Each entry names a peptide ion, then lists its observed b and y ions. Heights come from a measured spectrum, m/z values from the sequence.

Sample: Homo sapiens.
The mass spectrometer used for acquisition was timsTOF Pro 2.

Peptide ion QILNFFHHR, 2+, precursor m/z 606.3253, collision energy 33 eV
- 312.178[624] [y2+]
- 449.237[999] [y3+]
- 596.305[125] [y4+]
- 616.345[300] [b5+]
- 743.374[475] [y5+]
- 857.417[612] [y6+]
- 970.501[312] [y7+]
- 1037.532[537] [b8+]
- 1083.585[537] [y8+]

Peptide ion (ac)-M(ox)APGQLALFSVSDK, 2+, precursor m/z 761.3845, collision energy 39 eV
- 262.140[999] [y2+]
- 349.172[233] [y3+]
- 448.240[216] [y4+]
- 535.272[183] [y5+]
- 543.223[699] [b5+]
- 656.307[383] [b6+]
- 682.341[416] [y6+]
- 727.344[583] [b7+]
- 795.425[183] [y7+]
- 866.462[699] [y8+]
- 979.546[166] [y9+]
- 1261.679[383] [y12+]

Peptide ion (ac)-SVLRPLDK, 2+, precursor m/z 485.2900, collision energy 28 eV
- 229.118[78] [b2+]
- 262.140[71] [y2+]
- 375.224[418] [y3+]
- 472.277[213] [y4+]
- 498.303[978] [b4+]
- 595.356[737] [b5+]
- 628.378[836] [y5+]
- 708.440[78] [b6+]
- 741.462[772] [y6+]
- 823.467[999] [b7+]
- 840.530[383] [y7+]

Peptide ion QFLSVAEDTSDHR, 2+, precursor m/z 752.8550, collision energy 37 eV
- 276.134[980] [b2+]
- 312.178[999] [y2+]
- 389.218[980] [b3+]
- 476.250[925] [b4+]
- 514.237[666] [y4+]
- 615.284[481] [y5+]
- 730.311[796] [y6+]
- 859.354[537] [y7+]
- 930.391[851] [y8+]
- 1029.460[537] [y9+]
- 1116.492[555] [y10+]
- 1229.576[925] [y11+]

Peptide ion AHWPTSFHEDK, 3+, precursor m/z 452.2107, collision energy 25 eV
- 262.140[209] [y2+]
- 395.183[671] [b3+]
- 480.725[999] [y8++]
- 482.725[910] [b8++]
- 528.241[403] [y4+]
- 573.764[567] [y9++]
- 593.283[671] [b5+]
- 642.294[731] [y10++]
- 675.310[194] [y5+]
- 680.315[716] [b6+]
- 762.342[373] [y6+]